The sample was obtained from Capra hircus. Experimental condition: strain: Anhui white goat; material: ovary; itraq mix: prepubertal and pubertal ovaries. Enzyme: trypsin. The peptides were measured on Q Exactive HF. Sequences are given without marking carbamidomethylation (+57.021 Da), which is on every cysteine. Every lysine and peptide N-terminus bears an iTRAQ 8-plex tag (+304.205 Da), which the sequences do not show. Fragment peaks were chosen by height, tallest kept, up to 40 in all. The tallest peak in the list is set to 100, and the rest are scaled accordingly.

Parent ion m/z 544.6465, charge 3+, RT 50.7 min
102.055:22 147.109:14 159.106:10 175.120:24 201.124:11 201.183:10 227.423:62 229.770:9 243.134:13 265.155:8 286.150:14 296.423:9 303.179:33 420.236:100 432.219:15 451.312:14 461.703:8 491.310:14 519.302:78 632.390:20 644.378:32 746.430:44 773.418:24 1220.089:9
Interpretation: DVLNLEVLEQR
Match confidence: confident
Calculated monoisotopic mass: 1630.9197 Da
Residues whose order the peaks leave open: V7-L8
What each peak is:
102.055 22 imm E
147.109 14 ?
159.106 10 ?
175.120 24 y1
201.124 11 ?
201.183 10 ?
227.423 62 ?
229.770 9 ?
243.134 13 LE internal
265.155 8 ?
286.150 14 y2-NH3
296.423 9 ?
303.179 33 y2
420.236 100 b1
432.219 15 y3
451.312 14 ?
461.703 8 ?
491.310 14 a2
519.302 78 b2
632.390 20 b3
644.378 32 y5
746.430 44 b4
773.418 24 y6
1220.089 9 ?